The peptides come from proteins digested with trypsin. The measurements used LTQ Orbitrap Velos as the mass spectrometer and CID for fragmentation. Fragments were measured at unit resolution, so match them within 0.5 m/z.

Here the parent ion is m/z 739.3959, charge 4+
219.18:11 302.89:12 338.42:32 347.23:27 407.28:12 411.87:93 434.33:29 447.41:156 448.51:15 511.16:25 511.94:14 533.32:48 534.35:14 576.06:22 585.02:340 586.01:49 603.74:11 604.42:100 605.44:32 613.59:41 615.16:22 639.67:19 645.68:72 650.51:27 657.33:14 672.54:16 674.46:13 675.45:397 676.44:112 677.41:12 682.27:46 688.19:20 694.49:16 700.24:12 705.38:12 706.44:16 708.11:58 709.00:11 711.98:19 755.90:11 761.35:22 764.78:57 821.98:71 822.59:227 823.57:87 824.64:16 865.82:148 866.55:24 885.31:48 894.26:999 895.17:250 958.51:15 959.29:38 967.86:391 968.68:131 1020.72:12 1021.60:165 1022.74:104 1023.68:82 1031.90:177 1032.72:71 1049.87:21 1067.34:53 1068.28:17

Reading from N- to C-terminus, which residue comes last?
R (arginine).

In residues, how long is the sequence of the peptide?
A total of 25 residues.

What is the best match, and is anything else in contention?
(+304.21)-EVAAFAQFGSDLDAATQQLLSRGVR
Confidence: 99%
Lower-ranked matches: none in contention

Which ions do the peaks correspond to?
411.87 (b5^2+) | 434.33 (b1) | 447.41 (b6^2+) | 533.32 (b2) | 534.35 (b2 M+1) | 585.02 (b8^2+) | 604.42 (b3) | 605.44 (b3 M+1) | 650.51 (y12^2+) | 675.45 (b4) | 676.44 (b4 M+1) | 708.11 (y13^2+) | 821.98 (y15^2+) | 822.59 (b5) | 823.57 (b5 M+1) | 865.82 (y16^2+) | 894.26 (y17^2+) | 967.86 (y18^2+) | 1021.60 (b7) | 1022.74 (b7 M+1) | 1031.90 (y19^2+) | 1067.34 (y20^2+)

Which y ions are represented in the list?
y12, y13, y15, y16, y17, y18, y19 and y20.